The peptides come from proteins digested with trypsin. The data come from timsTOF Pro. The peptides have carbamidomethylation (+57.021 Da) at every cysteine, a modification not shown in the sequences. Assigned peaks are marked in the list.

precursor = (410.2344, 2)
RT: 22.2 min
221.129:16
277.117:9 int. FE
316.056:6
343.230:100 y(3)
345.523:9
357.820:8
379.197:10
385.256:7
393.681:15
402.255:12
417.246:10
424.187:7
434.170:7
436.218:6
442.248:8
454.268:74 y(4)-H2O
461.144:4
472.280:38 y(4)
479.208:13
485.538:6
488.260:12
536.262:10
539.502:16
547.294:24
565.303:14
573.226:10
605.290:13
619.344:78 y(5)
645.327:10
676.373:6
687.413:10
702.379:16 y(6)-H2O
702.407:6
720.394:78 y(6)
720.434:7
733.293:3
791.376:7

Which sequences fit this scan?
VTFEPVK [99%]

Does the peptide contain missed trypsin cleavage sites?
No, none.

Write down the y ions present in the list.
y3, y4, y5 and y6.

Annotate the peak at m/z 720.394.
What appears at m/z 720.394 is y(6), namely the last 6 residues (TFEPVK), charge 1+.

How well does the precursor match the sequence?
We calculate m/z 410.2342, so the error is +0.5 ppm.